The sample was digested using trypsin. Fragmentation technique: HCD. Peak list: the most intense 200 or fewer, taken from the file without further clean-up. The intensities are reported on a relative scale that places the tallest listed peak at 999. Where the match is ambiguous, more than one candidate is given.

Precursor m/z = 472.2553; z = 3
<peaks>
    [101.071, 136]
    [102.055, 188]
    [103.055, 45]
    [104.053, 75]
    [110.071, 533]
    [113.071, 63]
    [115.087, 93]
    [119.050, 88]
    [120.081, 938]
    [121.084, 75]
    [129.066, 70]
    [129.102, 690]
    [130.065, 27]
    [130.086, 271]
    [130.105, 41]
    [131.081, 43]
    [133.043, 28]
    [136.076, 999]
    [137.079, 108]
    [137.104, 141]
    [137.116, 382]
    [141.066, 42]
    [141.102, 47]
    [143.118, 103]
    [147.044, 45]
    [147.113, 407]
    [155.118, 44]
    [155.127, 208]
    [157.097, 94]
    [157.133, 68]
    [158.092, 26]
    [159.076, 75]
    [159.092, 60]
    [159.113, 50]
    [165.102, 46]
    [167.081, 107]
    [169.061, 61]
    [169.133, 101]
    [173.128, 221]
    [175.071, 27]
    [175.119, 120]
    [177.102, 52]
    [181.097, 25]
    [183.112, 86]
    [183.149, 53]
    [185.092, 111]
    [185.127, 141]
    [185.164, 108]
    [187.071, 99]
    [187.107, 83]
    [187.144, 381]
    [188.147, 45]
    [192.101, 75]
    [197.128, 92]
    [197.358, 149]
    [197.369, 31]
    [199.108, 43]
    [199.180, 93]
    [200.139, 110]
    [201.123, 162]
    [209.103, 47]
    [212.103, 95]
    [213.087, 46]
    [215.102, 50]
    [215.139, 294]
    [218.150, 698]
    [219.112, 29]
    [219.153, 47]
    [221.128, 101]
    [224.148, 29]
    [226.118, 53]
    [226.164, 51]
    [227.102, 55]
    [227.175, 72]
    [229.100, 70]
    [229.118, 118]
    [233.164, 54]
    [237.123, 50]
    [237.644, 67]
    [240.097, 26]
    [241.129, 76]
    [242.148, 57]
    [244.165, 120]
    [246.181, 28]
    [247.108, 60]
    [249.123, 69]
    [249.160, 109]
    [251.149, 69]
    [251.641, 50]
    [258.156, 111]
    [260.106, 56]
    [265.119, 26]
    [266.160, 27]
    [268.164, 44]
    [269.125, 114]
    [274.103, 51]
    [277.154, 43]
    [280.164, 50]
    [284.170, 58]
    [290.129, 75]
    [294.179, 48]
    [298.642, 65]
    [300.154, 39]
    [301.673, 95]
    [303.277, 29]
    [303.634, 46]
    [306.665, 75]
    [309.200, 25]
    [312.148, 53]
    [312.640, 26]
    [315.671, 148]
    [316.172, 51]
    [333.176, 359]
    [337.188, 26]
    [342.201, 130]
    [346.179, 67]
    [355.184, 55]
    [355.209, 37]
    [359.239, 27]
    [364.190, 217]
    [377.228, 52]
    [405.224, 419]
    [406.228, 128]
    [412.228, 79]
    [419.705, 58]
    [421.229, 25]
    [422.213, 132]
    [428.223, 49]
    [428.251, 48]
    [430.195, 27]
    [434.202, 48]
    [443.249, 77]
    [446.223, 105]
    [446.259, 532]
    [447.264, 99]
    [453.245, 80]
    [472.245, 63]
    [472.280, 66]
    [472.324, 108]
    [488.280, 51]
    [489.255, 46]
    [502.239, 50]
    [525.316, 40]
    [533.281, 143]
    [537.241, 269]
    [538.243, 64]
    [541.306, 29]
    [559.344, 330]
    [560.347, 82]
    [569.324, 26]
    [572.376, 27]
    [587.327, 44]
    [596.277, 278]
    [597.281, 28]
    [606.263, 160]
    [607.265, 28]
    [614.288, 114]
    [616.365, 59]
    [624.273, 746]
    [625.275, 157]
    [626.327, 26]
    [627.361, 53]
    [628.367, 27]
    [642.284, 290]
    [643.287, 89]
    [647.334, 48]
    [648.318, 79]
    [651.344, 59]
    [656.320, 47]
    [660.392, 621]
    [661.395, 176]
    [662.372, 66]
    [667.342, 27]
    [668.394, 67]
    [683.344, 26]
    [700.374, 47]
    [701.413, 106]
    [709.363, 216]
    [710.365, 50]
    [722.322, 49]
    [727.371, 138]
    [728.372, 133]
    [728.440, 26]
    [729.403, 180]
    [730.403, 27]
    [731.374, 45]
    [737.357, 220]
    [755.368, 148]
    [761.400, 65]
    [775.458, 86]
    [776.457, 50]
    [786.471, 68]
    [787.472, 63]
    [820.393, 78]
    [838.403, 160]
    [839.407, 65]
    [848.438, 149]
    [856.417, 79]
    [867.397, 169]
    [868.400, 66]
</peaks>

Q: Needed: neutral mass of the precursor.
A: Mass (neutral) 1413.744 Da, computed as (m/z − 1.00728) × 3.

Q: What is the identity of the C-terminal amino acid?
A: The residue is lysine (K).

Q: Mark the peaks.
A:
147.113 y1 +K
218.150 y2 +A
333.176 y3 +D
446.259 y4 +L
559.344 y5 +L
660.392 y6 +T
187.071 b2 +EG
642.284 b6
755.368 b7 +I
856.417 b8 +T
129.102 y1-H2O
130.086 y1-NH3
200.139 y2-H2O
201.123 y2-NH3
428.251 y4-H2O
169.061 b2-H2O
422.213 b4-H2O
212.103 b4-NH3++
537.241 b5-H2O
269.125 b5-H2O++
624.273 b6-H2O
312.640 b6-H2O++
737.357 b7-H2O
838.403 b8-H2O
419.705 b8-H2O++
533.281 b10-NH3++
102.055 a1
159.076 a2
614.288 a6
727.371 a7
300.154 int(LDA)
342.201 int(LLD)
443.249 int(TLLD)
130.105 y1-H2O isotope
219.153 y2 isotope
447.264 y4 isotope
538.243 b5-H2O isotope
560.347 y5 isotope
625.275 b6-H2O isotope
643.287 b6 isotope
661.395 y6 isotope
728.372 a7 isotope
839.407 b8-H2O isotope

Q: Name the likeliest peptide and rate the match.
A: EGPRDSITLLDAK
Match probability: 99%

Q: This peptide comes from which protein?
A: Mdm2-binding protein (MTBP, Q96DY7), residues 592 to 604.